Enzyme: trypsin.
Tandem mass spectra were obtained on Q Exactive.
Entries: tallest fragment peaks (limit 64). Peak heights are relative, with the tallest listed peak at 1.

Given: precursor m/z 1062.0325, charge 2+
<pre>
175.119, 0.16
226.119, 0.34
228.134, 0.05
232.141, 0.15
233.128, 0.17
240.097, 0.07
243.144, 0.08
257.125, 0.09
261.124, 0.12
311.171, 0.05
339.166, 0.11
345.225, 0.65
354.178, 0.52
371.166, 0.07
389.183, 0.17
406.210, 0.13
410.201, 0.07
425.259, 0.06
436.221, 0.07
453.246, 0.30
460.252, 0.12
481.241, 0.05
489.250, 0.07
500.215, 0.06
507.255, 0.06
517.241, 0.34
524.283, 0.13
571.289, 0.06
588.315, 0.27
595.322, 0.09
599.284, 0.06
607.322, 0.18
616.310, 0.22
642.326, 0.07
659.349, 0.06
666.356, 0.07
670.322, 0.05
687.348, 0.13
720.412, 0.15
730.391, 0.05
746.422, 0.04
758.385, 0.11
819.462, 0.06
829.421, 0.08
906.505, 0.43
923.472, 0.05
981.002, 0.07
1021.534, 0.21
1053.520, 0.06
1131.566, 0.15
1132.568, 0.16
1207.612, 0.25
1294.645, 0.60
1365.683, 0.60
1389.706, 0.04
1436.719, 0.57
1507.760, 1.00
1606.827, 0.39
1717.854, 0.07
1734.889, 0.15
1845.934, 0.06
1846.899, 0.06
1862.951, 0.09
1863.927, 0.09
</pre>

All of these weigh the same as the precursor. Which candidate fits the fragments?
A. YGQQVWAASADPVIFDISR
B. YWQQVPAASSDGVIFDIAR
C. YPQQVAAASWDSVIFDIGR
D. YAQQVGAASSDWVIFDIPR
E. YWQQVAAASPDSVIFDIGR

C, namely YPQQVAAASWDSVIFDIGR.

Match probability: 99%
Ion assignments: y1 at 175.119, y2 at 232.141, y3 at 345.225, y4 at 460.252, y5 at 607.322, y6 at 720.412, y8 at 906.505, y9 at 1021.534, y10 at 1207.612, y11 at 1294.645, y12 at 1365.683, y13 at 1436.719, y14 at 1507.760, y15 at 1606.827, y16 at 1734.889, y17 at 1862.951, b2 at 261.124, b3 at 389.183, b4 at 517.241, b5 at 616.310, b6 at 687.348, b7 at 758.385, b8 at 829.421, y16-17 at 1717.854, b4-17 at 500.215, b5-17 at 599.284, b6-17 at 670.322, a2 at 233.128, a4 at 489.250, a5 at 588.315, a6 at 659.349, a7 at 730.391, p-17(2+) at 1053.520, int. PQ at 226.119, int. QV at 228.134, int. QQ at 257.125, int. PQQ at 354.178, int. PQQV at 453.246, int. PQQVA at 524.283, int. PQQVAA at 595.322